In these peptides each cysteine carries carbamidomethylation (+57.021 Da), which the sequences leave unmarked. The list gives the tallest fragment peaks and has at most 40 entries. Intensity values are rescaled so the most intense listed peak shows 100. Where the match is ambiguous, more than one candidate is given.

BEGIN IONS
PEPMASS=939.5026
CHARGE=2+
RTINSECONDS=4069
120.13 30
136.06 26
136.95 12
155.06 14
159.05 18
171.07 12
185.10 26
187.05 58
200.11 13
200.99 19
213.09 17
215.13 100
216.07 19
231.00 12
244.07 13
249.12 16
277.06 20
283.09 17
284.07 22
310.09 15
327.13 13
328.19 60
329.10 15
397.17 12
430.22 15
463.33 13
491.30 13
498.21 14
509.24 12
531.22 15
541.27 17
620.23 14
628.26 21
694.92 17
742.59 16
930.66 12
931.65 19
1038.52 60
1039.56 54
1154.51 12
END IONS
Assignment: TLLYFSDPSILSGSIEK(+8) 0.99
Modified residues: a heavy SILAC label on K17; Chemical formula: C80[13C]6H136N16[15N]2O28; Error: -0.4 ppm; Explained intensity: 54%; Backbone bonds with an ion: 9 of 16; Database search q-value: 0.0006; Protein: Phosphatidylinositol 4-kinase STT4 (STT4, P37297); Position in protein: 808-824; Order not shown by the fragments: T1-L2, F5-D7, P8-L11, G13-S14
Peaks accounted for:
m/z 215.13: b2+
m/z 328.19: b3+
m/z 1038.52: y10+
m/z 187.05: a2+
m/z 120.13: immonium F
m/z 136.06: immonium Y
m/z 284.07: y2+
m/z 628.26: y6+
m/z 541.27: y5+
m/z 310.09: b3-H2O+
m/z 620.23: b5-H2O+
m/z 155.06: y1+
m/z 463.33: a4+
m/z 491.30: b4+
m/z 930.66: parent-H2O++
m/z 397.17: y3+

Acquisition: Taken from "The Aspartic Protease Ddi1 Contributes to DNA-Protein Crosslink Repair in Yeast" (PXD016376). This one is from Saccharomyces cerevisiae. The study asks whether the conserved aspartic protease Ddi1 helps repair DNA-protein crosslinks in budding yeast. Chromatin from yeast lacking WSS1 and DDI1, complemented with either wild-type DDI1 or the protease-dead ddi1-D220A and treated with hydroxyurea, was compared by SILAC proteomics. Experimental condition: material: chromatin fraction. Digested with trypsin. Spectra were recorded on Orbitrap Fusion using HCD fragmentation. Fragments were measured at unit resolution, so match them within 0.5 m/z.